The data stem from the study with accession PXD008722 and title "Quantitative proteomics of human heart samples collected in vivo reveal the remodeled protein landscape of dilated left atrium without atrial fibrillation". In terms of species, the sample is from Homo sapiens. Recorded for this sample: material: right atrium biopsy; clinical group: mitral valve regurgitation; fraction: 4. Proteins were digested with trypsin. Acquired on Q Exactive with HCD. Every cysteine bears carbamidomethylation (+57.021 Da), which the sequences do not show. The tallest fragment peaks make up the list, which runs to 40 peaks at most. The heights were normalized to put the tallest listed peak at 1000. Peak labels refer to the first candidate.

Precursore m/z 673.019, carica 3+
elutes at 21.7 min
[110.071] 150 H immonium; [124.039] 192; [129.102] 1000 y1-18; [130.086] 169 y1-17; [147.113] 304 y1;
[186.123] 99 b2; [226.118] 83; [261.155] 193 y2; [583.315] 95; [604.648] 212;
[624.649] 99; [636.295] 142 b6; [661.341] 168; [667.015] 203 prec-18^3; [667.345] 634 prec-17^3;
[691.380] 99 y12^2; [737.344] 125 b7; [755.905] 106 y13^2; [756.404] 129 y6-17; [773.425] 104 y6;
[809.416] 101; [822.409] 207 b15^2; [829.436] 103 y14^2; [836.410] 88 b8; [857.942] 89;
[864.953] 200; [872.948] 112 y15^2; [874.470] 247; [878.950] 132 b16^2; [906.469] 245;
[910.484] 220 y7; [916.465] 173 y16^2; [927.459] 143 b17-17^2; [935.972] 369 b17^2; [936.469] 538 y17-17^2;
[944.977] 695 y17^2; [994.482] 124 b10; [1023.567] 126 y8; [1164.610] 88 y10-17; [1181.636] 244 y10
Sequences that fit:
  KGSSFQ[Deamidated]TVSALHRENLNK (prob. 0.99)
Explained intensity: 80%
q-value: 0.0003
Measured neutral mass: 2016.035 Da
Order not fixed by the main ion series: S9-A10, R13-N15